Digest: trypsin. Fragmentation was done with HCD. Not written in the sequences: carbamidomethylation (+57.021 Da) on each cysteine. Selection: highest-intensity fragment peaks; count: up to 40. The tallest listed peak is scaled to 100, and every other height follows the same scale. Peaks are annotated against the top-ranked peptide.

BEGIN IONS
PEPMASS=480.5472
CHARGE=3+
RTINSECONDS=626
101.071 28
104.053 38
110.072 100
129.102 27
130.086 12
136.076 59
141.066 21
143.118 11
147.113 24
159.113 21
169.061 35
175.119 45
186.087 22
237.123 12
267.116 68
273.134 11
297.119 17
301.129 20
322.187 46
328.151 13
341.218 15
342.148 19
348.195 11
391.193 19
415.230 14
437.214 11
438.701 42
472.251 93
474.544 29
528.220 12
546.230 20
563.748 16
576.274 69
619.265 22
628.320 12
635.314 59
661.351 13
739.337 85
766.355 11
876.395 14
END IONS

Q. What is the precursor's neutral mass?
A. It comes to 1438.620 Da, via (m/z − 1.00728) × 3.

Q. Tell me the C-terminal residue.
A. Residue: arginine (R).

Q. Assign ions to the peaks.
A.
y1	175.119
y3	391.193
y5	576.274
y6	739.337
y7	876.395
y7²⁺	438.701
y9²⁺	563.748
b2	186.087
y10-NH3²⁺	619.265
b2-NH3	169.061
b3-NH3	297.119
b5-H2O	546.230
b6-H2O²⁺	342.148
a1	101.071
prec-H2O³⁺	474.544
int(YH-CO)	273.134
int(YH)	301.129
imm(H)	110.072
imm(Y)	136.076

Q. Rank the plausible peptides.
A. QGQSYHYGQTDR
Confidence in the match: 0.99

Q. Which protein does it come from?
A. Repetin (RPTN, Q6XPR3), residues 565 to 576.